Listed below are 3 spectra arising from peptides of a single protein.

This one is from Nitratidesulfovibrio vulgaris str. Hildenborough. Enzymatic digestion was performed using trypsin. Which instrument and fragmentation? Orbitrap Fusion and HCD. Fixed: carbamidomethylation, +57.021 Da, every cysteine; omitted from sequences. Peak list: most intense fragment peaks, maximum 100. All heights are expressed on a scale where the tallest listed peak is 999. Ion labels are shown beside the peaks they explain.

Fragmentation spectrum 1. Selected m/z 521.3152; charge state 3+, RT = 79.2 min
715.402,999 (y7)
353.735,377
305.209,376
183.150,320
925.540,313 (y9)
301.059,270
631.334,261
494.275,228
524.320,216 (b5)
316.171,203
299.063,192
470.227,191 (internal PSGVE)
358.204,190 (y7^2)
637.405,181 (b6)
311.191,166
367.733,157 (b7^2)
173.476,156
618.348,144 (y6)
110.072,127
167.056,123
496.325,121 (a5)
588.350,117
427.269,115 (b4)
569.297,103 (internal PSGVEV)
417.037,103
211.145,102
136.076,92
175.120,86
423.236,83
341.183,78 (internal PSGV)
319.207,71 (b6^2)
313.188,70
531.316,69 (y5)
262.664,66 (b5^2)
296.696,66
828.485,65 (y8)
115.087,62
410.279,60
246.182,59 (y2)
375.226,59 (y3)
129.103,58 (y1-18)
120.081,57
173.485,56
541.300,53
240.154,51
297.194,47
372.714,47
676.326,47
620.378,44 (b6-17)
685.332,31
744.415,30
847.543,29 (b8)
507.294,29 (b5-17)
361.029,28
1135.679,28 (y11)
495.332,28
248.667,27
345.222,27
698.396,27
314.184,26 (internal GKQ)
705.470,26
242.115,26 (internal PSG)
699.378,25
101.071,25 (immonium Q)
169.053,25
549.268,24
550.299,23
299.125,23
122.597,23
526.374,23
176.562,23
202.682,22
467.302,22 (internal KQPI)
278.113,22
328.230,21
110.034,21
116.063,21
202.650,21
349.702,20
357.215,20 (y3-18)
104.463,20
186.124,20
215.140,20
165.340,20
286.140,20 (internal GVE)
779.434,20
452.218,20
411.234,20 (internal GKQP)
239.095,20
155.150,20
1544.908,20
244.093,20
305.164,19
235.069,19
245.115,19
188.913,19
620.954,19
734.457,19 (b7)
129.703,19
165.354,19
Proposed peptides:
* IGKQPIPIPSGVEVK (0.99)

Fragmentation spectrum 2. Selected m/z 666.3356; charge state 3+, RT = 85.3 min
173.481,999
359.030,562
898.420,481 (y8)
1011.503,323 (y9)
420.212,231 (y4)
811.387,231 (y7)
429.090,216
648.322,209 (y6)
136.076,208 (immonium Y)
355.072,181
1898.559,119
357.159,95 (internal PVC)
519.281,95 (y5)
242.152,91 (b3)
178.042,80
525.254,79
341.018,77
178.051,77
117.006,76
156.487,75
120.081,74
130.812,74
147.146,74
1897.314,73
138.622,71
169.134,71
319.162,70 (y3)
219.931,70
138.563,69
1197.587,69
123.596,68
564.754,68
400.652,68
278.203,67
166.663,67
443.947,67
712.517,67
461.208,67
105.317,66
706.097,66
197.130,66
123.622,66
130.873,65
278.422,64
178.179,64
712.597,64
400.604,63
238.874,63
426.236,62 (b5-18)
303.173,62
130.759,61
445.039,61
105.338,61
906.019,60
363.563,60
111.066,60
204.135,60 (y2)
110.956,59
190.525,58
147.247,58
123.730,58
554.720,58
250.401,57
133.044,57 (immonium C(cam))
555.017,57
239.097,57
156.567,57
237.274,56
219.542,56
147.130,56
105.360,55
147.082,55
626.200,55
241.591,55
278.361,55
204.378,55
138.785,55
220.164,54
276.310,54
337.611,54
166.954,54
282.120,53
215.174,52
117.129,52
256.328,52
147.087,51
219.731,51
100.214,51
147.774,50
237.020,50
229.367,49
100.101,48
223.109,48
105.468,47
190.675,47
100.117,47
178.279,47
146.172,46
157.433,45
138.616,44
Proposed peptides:
* GALTTPVCSVLSYEVTDGK (0.99)

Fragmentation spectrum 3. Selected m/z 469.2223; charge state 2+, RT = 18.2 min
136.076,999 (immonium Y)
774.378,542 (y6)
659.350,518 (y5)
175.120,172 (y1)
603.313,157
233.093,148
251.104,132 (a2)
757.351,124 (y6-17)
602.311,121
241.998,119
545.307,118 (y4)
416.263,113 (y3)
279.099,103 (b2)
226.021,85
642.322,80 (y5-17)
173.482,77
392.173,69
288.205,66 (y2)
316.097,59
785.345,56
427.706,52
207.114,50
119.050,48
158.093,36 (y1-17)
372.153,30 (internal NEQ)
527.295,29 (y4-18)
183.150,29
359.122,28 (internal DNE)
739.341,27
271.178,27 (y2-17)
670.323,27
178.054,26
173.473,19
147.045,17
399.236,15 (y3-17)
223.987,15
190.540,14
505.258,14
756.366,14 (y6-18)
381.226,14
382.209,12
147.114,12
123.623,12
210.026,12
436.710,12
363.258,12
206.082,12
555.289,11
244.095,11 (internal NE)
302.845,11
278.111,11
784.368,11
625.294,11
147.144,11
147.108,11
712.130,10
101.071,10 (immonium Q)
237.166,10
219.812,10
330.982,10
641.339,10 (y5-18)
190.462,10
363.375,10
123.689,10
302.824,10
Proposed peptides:
* YDNEQIR (0.99)

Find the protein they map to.
Large ribosomal subunit protein uL6 (rplF, Q72CG5).

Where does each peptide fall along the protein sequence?
IGKQPIPIPSGVEVK (4-18), GALTTPVCSVLSYEVTDGK (31-49), YDNEQIR (163-169).

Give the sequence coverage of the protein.
41 of the 179 residues, or 23%.